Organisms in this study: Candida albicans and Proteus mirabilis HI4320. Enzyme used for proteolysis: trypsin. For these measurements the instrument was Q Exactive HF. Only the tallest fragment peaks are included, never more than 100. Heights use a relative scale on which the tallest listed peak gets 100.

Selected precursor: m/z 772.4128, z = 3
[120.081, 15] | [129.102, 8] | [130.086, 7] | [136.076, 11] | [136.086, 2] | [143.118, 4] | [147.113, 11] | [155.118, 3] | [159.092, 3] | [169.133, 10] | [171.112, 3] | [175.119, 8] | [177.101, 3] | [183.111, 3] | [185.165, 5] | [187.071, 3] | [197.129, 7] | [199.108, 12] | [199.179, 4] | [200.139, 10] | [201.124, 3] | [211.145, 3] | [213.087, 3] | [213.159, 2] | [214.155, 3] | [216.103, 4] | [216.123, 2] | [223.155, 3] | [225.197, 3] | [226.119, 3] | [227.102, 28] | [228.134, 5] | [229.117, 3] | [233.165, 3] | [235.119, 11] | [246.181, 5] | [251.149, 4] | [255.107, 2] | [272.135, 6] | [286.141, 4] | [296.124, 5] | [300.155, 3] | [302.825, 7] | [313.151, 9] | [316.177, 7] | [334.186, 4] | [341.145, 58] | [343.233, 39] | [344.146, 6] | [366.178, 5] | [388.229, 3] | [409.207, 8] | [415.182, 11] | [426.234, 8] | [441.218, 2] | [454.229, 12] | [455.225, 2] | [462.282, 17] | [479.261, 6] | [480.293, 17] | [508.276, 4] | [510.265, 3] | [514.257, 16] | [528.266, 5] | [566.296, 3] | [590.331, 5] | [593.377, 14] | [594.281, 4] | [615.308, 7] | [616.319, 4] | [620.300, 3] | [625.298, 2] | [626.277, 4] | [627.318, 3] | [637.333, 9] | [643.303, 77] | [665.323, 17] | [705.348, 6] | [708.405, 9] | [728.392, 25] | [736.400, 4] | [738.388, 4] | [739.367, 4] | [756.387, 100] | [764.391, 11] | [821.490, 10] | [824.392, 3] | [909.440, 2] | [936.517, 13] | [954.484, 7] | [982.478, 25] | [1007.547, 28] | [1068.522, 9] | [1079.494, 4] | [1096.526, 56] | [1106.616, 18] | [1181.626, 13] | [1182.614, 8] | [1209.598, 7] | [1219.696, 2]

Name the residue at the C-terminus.
Lysine, i.e. K.

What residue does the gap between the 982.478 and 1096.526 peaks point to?
The gap comes to 114.048. The residue that fits is asparagine (N), residue mass 114.043.

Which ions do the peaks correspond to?
147.113 is y1 +K; 246.181 is y2 +V; 343.233 is y3 +P; 480.293 is y4 +H; 593.377 is y5 +I; 708.405 is y6 +D; 821.490 is y7 +L; 936.517 is y8 +D; 1007.547 is y9 +A; 1106.616 is y10 +V; 1219.696 is y11 +I; 272.135 is b2 +RD; 514.257 is b4 +LE; 643.303 is b5 +E; 756.387 is b6 +I; 982.478 is b8 +PE; 1096.526 is b9 +N; 1209.598 is b10 +I; 129.102 is y1-18; 130.086 is y1-17; 462.282 is y4-18; 255.107 is b2-17; 625.298 is b5-18; 626.277 is b5-17; 313.151 is b5-18(2+); 738.388 is b6-18; 739.367 is b6-17; 1079.494 is b9-17; 615.308 is a5; 728.392 is a6; 954.484 is a8; 143.118 is internal VA-28; 169.133 is internal PV-28; 171.112 is internal VA; 185.165 is internal IV-28; 187.071 is internal AD; 197.129 is internal PV; 199.108 is internal PE-28; 200.139 is internal NI-28; 201.124 is internal DL-28; 211.145 is internal IP; 213.159 is internal IV; 223.155 is internal IH-28; 227.102 is internal PE; 228.134 is internal NI; 229.117 is internal DL; 235.119 is internal HP; 251.149 is internal IH; 286.141 is internal VAD; 300.155 is internal ADL; 334.186 is internal HPV; 341.145 is internal PEN; 344.146 is internal DLD; 366.178 is internal DIH; 415.182 is internal ADLD; 454.229 is internal IPEN; 479.261 is internal LDIH

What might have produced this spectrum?
  RDLEEIPENIVADLDIHPVK 99%

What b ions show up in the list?
b2, b4, b5, b6, b8, b9 and b10.

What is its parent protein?
Lon protease (lon, B4EU55, Proteus mirabilis), residues 742 to 761.

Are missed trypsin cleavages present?
1 left uncut: after R1.